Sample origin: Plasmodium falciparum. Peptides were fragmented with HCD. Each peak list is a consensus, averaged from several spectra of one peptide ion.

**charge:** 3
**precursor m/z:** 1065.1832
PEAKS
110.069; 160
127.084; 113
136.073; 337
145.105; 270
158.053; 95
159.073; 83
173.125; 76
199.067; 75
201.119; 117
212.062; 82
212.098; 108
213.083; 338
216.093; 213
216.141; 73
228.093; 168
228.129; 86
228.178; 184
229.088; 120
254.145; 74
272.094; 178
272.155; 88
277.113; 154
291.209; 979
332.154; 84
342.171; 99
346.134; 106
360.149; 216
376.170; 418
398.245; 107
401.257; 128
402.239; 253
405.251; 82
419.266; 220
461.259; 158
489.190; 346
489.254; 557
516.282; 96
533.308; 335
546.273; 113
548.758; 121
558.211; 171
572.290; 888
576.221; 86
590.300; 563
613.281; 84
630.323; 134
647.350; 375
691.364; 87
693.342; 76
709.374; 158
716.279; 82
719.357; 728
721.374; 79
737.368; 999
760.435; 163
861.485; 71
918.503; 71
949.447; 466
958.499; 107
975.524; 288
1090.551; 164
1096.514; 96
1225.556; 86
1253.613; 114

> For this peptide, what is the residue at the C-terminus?
K, lysine.

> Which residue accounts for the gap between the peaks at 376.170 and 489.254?
gap=113.084; residue=leucine or isoleucine (L/I); residue mass=113.084

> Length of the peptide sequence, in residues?
27 residues long.

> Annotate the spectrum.
* 291.209 = y1 +K[+144.1021]
* 419.266 = y2 +Q
* 533.308 = y3 +N
* 647.350 = y4 +N
* 760.435 = y5 +L
* 861.485 = y6 +T
* 918.503 = y7 +G
* 975.524 = y8 +G
* 1090.551 = y9 +D
* 1253.613 = y10 +Y
* 216.141 = b1 +[+144.1021]-A
* 376.170 = b2 +C[+57.0215]
* 489.254 = b3 +I
* 590.300 = b4 +T
* 737.368 = b5 +F
* 949.447 = b7 +PD
* 1096.514 = b8 +F
* 1225.556 = b9 +E
* 401.257 = y2-H2O
* 402.239 = y2-NH3
* 516.282 = y3-NH3
* 630.323 = y4-NH3
* 958.499 = y8-NH3
* 572.290 = b4-H2O
* 719.357 = b5-H2O
* 461.259 = a3
* 709.374 = a5
* 159.073 = internal-SA
* 173.125 = internal-SL-CO
* 201.119 = internal-SL
* 213.083 = internal-PD
* 216.093 = internal-SQ
* 228.129 = internal-LN
* 229.088 = internal-NN
* 254.145 = internal-ASL-H2O
* 272.155 = internal-ASL
* 277.113 = internal-FE
* 342.171 = internal-LNN
* 360.149 = internal-FPD
* 489.190 = internal-PDFE
* 576.221 = internal-PDFES
* 136.073 = imm Y
* 145.105 = tag ion

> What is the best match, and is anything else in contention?
[+144.1021]-AC[+57.0215]ITFPDFESASLAASQYDGGTLNNQK[+144.1021]
Match probability: 0.99

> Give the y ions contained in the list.
y1, y2, y3, y4, y5, y6, y7, y8, y9 and y10.

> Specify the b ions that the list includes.
b1, b2, b3, b4, b5, b7, b8 and b9.

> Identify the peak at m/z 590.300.
Identity of m/z 590.300: b4 - the first 4 residues (ACIT), charge 1+.